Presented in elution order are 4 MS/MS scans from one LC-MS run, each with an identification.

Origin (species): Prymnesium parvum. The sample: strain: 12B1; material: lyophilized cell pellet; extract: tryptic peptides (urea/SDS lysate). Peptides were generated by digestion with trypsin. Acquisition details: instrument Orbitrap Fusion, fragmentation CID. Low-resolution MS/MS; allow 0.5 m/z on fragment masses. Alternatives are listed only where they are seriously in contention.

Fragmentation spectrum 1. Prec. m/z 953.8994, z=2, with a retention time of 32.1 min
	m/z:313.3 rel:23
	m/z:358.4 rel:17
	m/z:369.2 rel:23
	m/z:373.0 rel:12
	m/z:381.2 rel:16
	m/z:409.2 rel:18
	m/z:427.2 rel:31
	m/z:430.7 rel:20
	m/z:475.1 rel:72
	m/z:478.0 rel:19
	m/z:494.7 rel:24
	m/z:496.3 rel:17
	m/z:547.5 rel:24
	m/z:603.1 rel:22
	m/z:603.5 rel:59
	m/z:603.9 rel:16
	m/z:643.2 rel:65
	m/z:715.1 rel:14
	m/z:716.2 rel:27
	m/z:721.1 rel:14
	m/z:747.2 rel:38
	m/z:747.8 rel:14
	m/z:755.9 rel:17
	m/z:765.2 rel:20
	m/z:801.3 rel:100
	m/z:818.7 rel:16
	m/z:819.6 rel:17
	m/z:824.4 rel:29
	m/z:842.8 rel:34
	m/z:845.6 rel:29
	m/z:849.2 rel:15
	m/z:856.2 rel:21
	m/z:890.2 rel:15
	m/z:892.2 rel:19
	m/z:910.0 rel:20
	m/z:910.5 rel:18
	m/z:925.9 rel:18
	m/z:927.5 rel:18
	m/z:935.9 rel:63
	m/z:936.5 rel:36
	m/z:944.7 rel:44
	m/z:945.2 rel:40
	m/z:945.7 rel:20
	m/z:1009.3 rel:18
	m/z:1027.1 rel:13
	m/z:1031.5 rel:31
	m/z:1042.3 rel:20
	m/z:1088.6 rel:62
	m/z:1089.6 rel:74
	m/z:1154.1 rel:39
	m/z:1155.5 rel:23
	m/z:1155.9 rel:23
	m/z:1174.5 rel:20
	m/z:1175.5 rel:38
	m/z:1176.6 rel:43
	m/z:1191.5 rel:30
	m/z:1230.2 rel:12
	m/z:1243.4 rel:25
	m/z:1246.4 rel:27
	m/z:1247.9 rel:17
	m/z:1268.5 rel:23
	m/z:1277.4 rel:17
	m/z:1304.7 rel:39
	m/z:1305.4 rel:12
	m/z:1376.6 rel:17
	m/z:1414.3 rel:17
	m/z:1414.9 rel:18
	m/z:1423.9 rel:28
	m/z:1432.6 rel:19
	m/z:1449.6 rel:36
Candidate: EGSGGGSEASGGEEIGAGGEGR (prob. 0.90)
Mods: none | Precursor error: -4.9 ppm | Neutral mass: 1905.784 Da
Marked peaks:
- y5, 475.1
- y7, 603.5
- y8, 716.2
- y9, 845.6
- y11, 1031.5
- y12, 1088.6
- y13, 1175.5
- b10, 819.6
- b14, 1191.5
- b15, 1304.7
- b17, 1432.6
- b4-18, 313.3
- b6-18, 427.2
- b8-18, 643.2
- b10-18, 801.3
- p-18(2+), 944.7

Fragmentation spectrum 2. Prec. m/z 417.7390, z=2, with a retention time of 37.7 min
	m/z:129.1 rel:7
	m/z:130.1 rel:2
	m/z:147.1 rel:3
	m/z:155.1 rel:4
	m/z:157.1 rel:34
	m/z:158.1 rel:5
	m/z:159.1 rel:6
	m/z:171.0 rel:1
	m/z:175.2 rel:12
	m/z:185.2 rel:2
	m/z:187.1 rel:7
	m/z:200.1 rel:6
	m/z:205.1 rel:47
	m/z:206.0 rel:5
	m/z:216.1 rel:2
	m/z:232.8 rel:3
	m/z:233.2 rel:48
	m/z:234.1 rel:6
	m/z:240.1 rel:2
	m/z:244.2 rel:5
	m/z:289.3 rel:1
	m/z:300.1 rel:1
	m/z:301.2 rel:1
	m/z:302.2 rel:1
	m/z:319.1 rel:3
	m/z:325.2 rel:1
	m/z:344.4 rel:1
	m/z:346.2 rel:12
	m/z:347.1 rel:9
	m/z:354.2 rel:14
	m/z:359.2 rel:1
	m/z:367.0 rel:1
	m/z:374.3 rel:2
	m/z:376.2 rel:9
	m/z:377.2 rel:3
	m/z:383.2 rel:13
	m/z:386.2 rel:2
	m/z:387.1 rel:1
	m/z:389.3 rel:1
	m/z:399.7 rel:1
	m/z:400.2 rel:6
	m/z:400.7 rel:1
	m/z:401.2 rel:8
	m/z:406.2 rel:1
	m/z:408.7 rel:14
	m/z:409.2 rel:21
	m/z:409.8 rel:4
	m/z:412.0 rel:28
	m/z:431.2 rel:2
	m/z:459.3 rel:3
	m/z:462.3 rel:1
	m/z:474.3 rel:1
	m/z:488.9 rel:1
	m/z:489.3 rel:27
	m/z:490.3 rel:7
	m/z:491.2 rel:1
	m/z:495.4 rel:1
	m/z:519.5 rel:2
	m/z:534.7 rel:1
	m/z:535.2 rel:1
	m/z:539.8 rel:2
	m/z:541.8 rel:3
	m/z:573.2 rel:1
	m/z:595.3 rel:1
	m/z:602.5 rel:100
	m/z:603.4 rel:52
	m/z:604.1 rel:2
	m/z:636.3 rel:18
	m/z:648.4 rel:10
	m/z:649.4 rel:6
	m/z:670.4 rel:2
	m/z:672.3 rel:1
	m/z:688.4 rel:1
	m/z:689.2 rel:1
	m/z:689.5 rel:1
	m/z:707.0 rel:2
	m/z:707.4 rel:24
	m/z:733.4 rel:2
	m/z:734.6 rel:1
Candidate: TMLLTQK (prob. 0.98)
Mods: none | Precursor error: -5.5 ppm | Neutral mass: 833.463 Da
Marked peaks:
- y1, 147.1
- y3, 376.2
- y4, 489.3
- y5, 602.5
- b2, 233.2
- b3, 346.2
- b4, 459.3
- y1-18, 129.1
- a2, 205.1
- p-18(2+), 408.7
- y3 13C, 377.2
- y4 13C, 490.3
- y5 13C, 603.4

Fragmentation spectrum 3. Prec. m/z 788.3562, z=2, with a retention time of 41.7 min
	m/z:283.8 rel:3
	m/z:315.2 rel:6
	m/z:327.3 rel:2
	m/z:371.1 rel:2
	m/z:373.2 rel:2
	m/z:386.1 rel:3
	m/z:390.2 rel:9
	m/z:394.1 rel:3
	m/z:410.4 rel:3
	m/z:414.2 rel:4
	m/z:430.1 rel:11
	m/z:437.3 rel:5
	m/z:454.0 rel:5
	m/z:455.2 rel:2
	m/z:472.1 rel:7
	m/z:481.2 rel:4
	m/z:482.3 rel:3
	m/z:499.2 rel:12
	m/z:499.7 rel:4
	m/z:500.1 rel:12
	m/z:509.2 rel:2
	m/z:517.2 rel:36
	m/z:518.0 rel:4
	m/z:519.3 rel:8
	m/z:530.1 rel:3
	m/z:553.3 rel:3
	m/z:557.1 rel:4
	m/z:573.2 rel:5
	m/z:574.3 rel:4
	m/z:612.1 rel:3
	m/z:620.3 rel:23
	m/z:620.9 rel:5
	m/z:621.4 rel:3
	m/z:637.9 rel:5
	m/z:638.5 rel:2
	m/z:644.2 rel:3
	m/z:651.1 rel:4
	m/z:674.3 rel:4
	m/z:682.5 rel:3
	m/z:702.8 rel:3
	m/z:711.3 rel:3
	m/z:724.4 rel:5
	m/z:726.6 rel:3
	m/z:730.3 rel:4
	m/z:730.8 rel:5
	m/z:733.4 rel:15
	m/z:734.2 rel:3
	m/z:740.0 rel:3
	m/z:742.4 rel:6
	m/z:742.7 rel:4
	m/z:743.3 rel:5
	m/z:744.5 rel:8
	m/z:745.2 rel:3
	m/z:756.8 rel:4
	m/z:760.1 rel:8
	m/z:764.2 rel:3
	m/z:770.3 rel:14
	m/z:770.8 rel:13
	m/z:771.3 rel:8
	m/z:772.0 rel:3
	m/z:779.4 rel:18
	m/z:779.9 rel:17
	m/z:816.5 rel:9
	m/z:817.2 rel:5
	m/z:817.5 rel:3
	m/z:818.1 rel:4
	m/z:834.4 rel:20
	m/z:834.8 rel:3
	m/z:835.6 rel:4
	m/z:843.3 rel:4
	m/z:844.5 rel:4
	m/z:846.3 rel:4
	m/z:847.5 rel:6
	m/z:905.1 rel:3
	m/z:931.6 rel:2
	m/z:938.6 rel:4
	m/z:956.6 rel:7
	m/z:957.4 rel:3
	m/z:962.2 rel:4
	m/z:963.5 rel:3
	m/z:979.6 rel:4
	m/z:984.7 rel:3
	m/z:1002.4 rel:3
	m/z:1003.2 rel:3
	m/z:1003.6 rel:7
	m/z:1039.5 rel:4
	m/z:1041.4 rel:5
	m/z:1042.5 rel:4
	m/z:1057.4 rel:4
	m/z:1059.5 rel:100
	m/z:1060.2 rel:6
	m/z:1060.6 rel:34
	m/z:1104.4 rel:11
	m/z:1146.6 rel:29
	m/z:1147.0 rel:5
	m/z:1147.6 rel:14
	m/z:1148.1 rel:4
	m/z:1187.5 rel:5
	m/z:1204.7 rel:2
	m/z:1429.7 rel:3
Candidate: DGEQSPGATLTENEK (prob. 0.99)
Mods: none | Precursor error: -5.2 ppm | Neutral mass: 1574.698 Da
Marked peaks:
- y3, 390.2
- y4, 519.3
- y5, 620.3
- y6, 733.4
- y7, 834.4
- y10, 1059.5
- y11, 1146.6
- b4, 430.1
- b5, 517.2
- b8, 742.4
- b9, 843.3
- b11, 1057.4
- b14, 1429.7
- y3-17, 373.2
- b5-18, 499.2
- b5-17, 500.1
- b11-18, 1039.5
- p-18(2+), 779.4
- b5 13C, 518.0

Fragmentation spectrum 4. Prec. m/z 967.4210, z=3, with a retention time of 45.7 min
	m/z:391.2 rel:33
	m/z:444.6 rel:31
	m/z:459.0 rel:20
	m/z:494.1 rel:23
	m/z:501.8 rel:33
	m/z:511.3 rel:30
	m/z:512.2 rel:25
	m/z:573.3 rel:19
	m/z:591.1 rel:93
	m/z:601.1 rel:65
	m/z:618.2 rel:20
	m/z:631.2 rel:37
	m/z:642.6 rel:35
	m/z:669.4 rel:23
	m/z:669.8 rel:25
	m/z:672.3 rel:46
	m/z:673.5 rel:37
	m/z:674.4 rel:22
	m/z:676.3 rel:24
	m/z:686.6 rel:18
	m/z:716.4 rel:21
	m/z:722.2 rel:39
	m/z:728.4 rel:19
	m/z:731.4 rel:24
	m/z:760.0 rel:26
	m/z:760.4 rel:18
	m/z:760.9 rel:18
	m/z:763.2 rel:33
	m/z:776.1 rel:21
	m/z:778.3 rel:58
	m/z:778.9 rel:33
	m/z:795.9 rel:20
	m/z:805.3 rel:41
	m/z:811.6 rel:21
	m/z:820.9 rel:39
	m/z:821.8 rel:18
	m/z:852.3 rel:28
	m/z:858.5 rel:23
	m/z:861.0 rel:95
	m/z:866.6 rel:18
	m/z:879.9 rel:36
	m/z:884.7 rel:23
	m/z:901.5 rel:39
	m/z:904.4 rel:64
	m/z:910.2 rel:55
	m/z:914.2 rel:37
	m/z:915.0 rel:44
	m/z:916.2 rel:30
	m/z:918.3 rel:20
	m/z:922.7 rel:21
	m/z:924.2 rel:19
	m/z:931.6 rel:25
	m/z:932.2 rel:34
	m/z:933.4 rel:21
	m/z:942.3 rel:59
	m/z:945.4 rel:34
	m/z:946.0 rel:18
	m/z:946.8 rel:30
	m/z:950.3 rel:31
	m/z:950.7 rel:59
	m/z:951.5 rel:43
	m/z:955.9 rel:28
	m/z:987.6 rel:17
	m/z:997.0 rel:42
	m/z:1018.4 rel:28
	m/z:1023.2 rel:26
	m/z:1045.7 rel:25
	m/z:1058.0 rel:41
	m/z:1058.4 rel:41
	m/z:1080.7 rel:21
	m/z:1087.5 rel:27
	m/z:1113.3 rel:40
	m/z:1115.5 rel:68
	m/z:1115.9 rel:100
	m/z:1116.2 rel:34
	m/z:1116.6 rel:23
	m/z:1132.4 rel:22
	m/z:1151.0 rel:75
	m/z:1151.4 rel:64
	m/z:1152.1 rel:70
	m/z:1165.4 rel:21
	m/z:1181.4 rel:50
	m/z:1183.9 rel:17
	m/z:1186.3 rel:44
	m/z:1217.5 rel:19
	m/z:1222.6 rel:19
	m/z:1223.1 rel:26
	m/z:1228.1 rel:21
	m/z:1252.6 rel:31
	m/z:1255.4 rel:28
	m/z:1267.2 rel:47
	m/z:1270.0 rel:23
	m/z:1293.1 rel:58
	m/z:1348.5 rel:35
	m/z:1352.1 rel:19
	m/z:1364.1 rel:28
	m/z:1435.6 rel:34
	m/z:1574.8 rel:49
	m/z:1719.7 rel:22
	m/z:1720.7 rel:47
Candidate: AEEEAAADATDEGSSERPPPPTTTEGER (prob. 0.90)
Mods: none | Precursor error: -6.2 ppm | Neutral mass: 2899.241 Da
Marked peaks:
- y5, 591.1
- y9, 987.6
- y9(2+), 494.1
- y11, 1181.4
- y12(2+), 669.4
- y15(2+), 820.9
- y17(2+), 914.2
- y20(2+), 1058.0
- y21(2+), 1115.5
- y22(2+), 1151.0
- y23(2+), 1186.3
- b4, 459.0
- b6, 601.1
- b7, 672.3
- b17, 1719.7